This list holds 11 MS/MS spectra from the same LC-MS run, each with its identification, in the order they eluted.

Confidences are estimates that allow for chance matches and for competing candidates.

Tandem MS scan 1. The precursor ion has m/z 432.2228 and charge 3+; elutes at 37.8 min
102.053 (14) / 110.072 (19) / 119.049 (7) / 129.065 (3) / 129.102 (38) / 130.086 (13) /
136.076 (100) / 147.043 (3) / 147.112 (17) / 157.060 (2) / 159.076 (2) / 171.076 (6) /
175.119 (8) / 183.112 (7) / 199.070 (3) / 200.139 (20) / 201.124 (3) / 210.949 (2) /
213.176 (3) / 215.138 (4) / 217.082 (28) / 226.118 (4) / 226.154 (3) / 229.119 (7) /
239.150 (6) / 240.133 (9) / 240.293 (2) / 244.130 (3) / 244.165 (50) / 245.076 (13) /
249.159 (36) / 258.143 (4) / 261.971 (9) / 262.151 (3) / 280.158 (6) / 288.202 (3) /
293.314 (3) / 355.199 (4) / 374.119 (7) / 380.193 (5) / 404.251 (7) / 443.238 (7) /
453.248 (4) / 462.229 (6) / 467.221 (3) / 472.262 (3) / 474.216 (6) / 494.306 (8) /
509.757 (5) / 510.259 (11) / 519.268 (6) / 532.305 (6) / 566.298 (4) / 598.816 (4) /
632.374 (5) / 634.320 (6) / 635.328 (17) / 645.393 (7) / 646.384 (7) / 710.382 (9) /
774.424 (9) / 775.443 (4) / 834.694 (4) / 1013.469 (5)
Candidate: YIDEELQKEK
How sure: confident, 99%
Protein match: MIP05510p (CG12973, Q9VP43) | Neutral mass: 1293.647 Da
Fragment annotation:
* 136.076 = immonium Y
* 129.102 = y1-H2O
* 249.159 = a2
* 147.112 = y1
* 130.086 = y1-NH3
* 510.259 = b8++
* 774.424 = y6
* 404.251 = y3
* 645.393 = y5
* 374.119 = internal DEE
* 443.238 = y7-H2O++
* 532.305 = y4
* 509.757 = y8++
* 566.298 = y9++
* 258.143 = y2-H2O

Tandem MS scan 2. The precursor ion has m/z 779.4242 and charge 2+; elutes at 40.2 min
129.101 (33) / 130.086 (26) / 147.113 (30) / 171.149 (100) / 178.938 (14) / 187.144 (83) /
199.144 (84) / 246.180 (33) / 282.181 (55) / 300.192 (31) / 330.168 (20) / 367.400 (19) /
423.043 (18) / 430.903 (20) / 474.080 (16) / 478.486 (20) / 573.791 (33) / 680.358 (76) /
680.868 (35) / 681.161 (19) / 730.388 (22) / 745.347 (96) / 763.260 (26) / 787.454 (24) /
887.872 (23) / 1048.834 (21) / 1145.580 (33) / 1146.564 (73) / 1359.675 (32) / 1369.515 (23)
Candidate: VVTIDENGKEQVVK
How sure: fairly confident, 90%
Protein match: Succinate dehydrogenase [ubiquinone] flavoprotein subunit, mitochondrial (SdhAL, Q8SX97) | Neutral mass: 1556.834 Da
Fragment annotation:
* 171.149 = a2
* 199.144 = b2
* 680.358 = y12++
* 282.181 = b3-H2O
* 246.180 = y2
* 1145.580 = y10
* 129.101 = y1-H2O
* 300.192 = b3
* 147.113 = y1
* 130.086 = y1-NH3
* 330.168 = internal TID

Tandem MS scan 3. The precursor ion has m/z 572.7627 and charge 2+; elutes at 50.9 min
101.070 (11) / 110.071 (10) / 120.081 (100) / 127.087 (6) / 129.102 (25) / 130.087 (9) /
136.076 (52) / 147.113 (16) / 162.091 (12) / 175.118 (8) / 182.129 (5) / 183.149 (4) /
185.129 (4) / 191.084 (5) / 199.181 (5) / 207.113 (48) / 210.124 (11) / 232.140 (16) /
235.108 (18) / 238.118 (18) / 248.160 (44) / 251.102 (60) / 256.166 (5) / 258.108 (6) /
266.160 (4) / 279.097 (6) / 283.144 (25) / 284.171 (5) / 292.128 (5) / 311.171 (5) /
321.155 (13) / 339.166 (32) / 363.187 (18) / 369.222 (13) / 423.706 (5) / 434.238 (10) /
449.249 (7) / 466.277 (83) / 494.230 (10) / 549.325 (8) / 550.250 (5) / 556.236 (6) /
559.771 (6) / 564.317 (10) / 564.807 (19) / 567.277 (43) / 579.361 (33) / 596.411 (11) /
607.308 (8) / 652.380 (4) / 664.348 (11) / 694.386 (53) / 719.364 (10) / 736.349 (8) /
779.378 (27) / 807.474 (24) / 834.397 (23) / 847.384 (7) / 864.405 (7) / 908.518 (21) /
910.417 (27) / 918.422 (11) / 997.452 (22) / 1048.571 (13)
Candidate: FSMDDSTTLK
How sure: confident, 98%
Protein match: Male fertility factor kl5 (kl-5, Q5LJN5) | Neutral mass: 1143.511 Da
Fragment annotation:
* 120.081 = immonium F
* 207.113 = a2
* 779.378 = y7
* 910.417 = y8
* 129.102 = y1-H2O
* 997.452 = y9
* 235.108 = b2
* 147.113 = y1
* 664.348 = y6
* 130.087 = y1-NH3
* 549.325 = y5
* 266.160 = y5-H2O++

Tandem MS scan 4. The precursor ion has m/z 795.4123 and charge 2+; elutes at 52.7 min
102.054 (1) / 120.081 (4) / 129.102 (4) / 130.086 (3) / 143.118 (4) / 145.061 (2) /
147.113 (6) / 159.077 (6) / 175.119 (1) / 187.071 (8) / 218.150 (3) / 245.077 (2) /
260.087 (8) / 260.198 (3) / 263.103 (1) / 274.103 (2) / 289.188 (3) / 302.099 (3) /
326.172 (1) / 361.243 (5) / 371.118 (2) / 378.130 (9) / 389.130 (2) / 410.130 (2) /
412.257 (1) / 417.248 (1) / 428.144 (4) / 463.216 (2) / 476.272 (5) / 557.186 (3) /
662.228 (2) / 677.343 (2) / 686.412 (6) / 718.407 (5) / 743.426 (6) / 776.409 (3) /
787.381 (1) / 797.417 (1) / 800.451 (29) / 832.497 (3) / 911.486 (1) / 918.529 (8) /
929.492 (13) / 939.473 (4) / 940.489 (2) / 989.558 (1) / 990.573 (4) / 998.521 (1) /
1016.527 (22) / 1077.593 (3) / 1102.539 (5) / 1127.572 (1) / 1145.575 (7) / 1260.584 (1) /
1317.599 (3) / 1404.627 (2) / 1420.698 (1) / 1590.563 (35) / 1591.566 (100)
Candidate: GLDGGNSASLSTLQAAK
How sure: fairly confident, 90%
Protein match: Ejaculatory bulb-specific protein 1 (Ebp, Q9U6L5) | Neutral mass: 1588.810 Da
Fragment annotation:
* 918.529 = y9
* 147.113 = y1
* 718.407 = y7
* 143.118 = a2
* 129.102 = y1-H2O
* 289.188 = y3
* 130.086 = y1-NH3
* 218.150 = y2
* 417.248 = y4
* 989.558 = y10
Further peaks fit a co-eluting peptide: GESGDESEGGPLDTLK (2+), giving b2 187.071, y2 260.198, b3 274.103, y3 361.243, y4 476.272, b7 662.228, y6 686.412, y7 743.426, y8 800.451, y9 929.492, y10 1016.527, y11 1145.575

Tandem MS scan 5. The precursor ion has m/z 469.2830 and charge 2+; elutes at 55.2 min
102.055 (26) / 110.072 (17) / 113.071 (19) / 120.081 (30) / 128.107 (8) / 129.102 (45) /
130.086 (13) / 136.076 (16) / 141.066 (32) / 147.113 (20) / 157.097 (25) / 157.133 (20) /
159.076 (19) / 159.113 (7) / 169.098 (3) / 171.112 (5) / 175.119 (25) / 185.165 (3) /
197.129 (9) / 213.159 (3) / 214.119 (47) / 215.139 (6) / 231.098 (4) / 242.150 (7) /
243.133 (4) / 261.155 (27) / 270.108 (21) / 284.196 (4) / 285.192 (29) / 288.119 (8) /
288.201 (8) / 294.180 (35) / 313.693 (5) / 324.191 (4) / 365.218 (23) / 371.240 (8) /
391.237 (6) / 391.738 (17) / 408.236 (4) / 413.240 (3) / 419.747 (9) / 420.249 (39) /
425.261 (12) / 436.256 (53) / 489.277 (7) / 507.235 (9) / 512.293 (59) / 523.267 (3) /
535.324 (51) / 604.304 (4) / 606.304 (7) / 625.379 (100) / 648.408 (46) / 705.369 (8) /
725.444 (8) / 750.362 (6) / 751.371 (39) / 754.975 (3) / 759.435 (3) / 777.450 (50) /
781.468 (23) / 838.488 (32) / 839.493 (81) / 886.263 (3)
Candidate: VGGVLSHLR
How sure: confident, 99%
Protein match: RING-type E3 ubiquitin transferase (Kpc1, Q9VFC4) | Neutral mass: 936.551 Da
Fragment annotation:
* 625.379 = y5
* 512.293 = y4
* 214.119 = b3
* 129.102 = a2
* 838.488 = y8
* 175.119 = y1
* 157.097 = b2
* 781.468 = y7
* 110.072 = immonium H
* 425.261 = y3
* 419.747 = y8++
* 288.201 = y2
* 391.237 = y7++
* 408.236 = y3-NH3
Further peaks fit a co-eluting peptide: GTELVAAFK (2+), giving y1 147.113, b2 159.076, b3 288.119, y2 294.180, y3 365.218, y4 436.256, y5 535.324, y6 648.408, y7 777.450

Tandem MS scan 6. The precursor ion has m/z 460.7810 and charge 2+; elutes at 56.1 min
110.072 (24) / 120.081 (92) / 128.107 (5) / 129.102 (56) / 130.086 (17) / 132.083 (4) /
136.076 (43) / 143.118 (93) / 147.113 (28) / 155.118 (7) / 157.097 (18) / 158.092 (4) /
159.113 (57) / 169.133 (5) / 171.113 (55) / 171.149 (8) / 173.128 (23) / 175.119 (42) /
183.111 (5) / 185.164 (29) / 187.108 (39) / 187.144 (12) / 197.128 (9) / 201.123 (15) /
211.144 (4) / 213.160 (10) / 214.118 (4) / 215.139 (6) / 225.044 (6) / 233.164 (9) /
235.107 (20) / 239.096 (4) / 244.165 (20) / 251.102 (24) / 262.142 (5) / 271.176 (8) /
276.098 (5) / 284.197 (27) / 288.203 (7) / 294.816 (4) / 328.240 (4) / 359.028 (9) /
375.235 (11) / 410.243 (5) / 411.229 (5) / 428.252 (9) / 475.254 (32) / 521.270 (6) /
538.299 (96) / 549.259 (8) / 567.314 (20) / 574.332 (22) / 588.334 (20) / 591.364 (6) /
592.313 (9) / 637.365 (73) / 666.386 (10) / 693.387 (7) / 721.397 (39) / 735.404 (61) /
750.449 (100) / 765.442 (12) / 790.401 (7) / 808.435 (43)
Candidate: AVLVYSIR
How sure: confident, 99%
Protein match: Protein NATD1 (Dmel\CG32163, Q8IQP3) | Neutral mass: 919.547 Da
Fragment annotation:
* 750.449 = y6
* 538.299 = y4
* 143.118 = a2
* 637.365 = y5
* 171.113 = b2
* 136.076 = immonium Y
* 175.119 = y1
* 284.197 = b3
* 375.235 = y3
* 271.176 = y2-NH3
* 288.203 = y2
* 521.270 = y4-NH3
* 158.092 = y1-NH3

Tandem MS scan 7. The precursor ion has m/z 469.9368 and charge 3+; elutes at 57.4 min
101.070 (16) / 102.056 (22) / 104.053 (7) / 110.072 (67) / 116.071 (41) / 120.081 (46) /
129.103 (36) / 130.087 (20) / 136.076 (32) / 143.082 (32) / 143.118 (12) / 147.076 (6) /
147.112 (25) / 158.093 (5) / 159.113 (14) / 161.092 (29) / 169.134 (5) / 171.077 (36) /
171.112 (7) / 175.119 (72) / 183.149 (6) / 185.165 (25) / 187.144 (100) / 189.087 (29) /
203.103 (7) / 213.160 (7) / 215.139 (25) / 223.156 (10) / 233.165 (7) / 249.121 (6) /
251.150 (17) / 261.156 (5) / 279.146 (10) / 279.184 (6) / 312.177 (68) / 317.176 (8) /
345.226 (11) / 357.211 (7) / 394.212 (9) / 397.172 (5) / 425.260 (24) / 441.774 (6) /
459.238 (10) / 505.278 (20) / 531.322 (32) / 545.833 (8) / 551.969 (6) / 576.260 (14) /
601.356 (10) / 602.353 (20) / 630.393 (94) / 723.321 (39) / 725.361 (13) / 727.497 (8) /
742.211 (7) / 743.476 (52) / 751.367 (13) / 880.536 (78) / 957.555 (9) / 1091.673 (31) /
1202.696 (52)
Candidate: STEPIHIVSVAVR
How sure: confident, 99%
Protein match: Acetyl-CoA carboxylase, isoform A (Acc, A1Z784) | Neutral mass: 1406.789 Da
Fragment annotation:
* 630.393 = y6
* 880.536 = y8
* 175.119 = y1
* 110.072 = immonium H
* 743.476 = y7
* 1202.696 = y11-NH3
* 171.077 = b2-H2O
* 531.322 = y5
* 189.087 = b2
* 161.092 = a2
* 185.165 = internal IV-CO
* 102.056 = immonium E
* 251.150 = internal IH
* 143.118 = internal VA-CO
* 345.226 = y3
* 223.156 = internal IH-CO
* 601.356 = y11-H2O++
* 545.833 = y10++
* 213.160 = internal IV
* 357.211 = internal VSVA
* 171.112 = internal VA
* 397.172 = b4-H2O
* 158.093 = y1-NH3

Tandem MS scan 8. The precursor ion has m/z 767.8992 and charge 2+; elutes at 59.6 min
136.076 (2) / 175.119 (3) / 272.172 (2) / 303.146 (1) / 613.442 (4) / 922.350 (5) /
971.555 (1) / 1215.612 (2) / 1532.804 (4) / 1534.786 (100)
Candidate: YRDENEDILVLR
How sure: fairly confident, 90%
Protein match: Dynein axonemal heavy chain 7 (Dhc36C, A0A6H2EJG3) | Neutral mass: 1533.784 Da
Fragment annotation:
* 1534.786 = precursor
* 922.350 = b7
* 613.442 = y5
* 175.119 = y1
* 1215.612 = y10
* 136.076 = immonium Y
* 303.146 = b2-NH3
* 971.555 = y8

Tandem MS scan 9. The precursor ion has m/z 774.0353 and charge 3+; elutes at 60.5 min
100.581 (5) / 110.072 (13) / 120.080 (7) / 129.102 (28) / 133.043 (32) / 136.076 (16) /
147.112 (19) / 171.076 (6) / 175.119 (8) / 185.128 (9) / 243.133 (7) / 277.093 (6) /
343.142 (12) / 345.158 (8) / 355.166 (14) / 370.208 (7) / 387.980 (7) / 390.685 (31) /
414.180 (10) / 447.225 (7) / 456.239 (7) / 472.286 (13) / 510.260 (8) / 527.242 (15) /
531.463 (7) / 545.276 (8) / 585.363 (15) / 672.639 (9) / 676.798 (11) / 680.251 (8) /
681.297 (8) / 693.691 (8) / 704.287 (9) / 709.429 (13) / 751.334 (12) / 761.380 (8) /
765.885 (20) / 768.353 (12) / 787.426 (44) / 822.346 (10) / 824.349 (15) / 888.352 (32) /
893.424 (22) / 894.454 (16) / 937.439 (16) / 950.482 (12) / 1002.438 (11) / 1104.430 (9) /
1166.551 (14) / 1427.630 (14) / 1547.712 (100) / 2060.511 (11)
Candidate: KGEGEAHALC[Carbamidomethyl]TSEYSDISPLR
How sure: confident, 99%
Protein match: Laminin subunit gamma-1 (LanB2, P15215) | Neutral mass: 2319.084 Da
Fragment annotation:
* 787.426 = y7
* 133.043 = immonium C(cam)
* 390.685 = b8++
* 136.076 = immonium Y
* 585.363 = y5
* 527.242 = b10++
* 355.166 = b7++
* 1166.551 = y10
* 1427.630 = y12
* 110.072 = immonium H
* 472.286 = y4
* 768.353 = precursor-NH3+++
* 950.482 = y8
* 676.798 = b13-H2O++
* 345.158 = internal ALC[Carbamidomethyl]
* 175.119 = y1
* 447.225 = b9++

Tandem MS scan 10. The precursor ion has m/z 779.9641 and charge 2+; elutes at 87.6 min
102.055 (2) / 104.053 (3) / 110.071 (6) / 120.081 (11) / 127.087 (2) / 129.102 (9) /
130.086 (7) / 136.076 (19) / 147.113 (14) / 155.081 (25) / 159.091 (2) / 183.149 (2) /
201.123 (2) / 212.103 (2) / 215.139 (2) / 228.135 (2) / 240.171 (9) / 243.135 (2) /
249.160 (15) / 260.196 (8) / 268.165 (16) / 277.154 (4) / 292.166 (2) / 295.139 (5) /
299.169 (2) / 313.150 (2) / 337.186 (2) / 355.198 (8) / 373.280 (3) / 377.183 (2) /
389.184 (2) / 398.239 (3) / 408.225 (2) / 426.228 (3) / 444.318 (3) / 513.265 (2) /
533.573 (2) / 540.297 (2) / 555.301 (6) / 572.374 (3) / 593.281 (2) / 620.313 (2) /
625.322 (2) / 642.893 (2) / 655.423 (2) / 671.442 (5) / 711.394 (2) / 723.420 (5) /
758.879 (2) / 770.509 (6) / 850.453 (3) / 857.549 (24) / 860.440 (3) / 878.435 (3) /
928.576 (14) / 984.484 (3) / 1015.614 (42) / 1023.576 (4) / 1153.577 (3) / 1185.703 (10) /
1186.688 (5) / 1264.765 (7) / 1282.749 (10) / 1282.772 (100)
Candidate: IYPGISASVVQAILK
How sure: confident, 99%
Protein match: asparaginase (Dmel\CG8526, Q9VH61) | Neutral mass: 1557.914 Da
Fragment annotation:
* 1282.772 = y13
* 1015.614 = y10
* 155.081 = internal PG
* 857.549 = y8
* 136.076 = immonium Y
* 268.165 = internal PGI
* 249.160 = a2
* 928.576 = y9
* 147.113 = y1
* 1185.703 = y12
* 129.102 = y1-H2O
* 260.196 = y2
* 355.198 = internal PGIS
* 130.086 = y1-NH3
* 1264.765 = y13-H2O
* 770.509 = y7
* 723.420 = y14++
* 671.442 = y6
* 277.154 = b2
* 572.374 = y5
* 373.280 = y3
* 444.318 = y4
* 398.239 = internal VVQA
* 513.265 = internal PGISAS
* 228.135 = internal VQ
* 299.169 = internal VQA
* 201.123 = internal IS
* 127.087 = internal PG-CO

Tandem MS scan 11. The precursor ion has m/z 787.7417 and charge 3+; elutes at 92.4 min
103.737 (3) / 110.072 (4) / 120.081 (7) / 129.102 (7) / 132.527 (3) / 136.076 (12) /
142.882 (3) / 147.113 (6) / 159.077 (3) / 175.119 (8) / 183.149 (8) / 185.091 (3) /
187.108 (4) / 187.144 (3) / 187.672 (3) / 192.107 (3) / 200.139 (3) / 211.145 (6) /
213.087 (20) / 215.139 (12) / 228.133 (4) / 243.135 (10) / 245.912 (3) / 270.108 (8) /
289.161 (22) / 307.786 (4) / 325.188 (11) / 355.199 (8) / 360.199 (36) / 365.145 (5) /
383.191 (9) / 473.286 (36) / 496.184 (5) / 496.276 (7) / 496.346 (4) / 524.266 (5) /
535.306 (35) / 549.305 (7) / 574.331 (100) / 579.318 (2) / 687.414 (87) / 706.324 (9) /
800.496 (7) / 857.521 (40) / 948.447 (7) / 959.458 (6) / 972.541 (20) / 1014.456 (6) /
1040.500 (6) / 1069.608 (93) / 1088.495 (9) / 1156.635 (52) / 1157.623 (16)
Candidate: GTPINSYMIEVSPDGLITLAGGR
How sure: confident, 99%
Protein match: Glycerol-3-phosphate dehydrogenase (Gpo3, Q8MR87) | Neutral mass: 2360.203 Da
Fragment annotation:
* 574.331 = y6
* 1069.608 = y11
* 687.414 = y7
* 1156.635 = y12
* 857.521 = y9
* 360.199 = y4
* 473.286 = y5
* 535.306 = y11++
* 289.161 = y3
* 972.541 = y10
* 213.087 = internal PD
* 136.076 = immonium Y
* 215.139 = internal IT
* 325.188 = internal PIN
* 243.135 = internal IE
* 383.191 = internal PDGL
* 706.324 = internal PINSYM
* 183.149 = internal PI-CO
* 270.108 = internal PDG
* 175.119 = y1
* 496.276 = internal PDGLI
* 800.496 = y8
* 211.145 = internal PI
* 959.458 = b9-H2O
* 496.184 = internal NSYM
* 365.145 = internal NSY
* 187.108 = internal VS
* 228.133 = a3
* 185.091 = internal SP
* 187.144 = internal IT-CO
* 159.077 = b2

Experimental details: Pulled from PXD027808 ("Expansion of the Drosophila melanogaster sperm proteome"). The analysed material came from Drosophila melanogaster. Sperm in LDS buffer with reducing agent, 1D SDS-PAGE, in-gel trypsin digestion; nano C18 EASY-spray column, 120 min acetonitrile gradient; Q Exactive, data-dependent Top 20 MS/MS. Conditions of this sample: strain: w1118; material: sperm from seminal vesicles; time: 7 days old; medium: cornmeal medium. Digest: trypsin. Recorded on Q Exactive.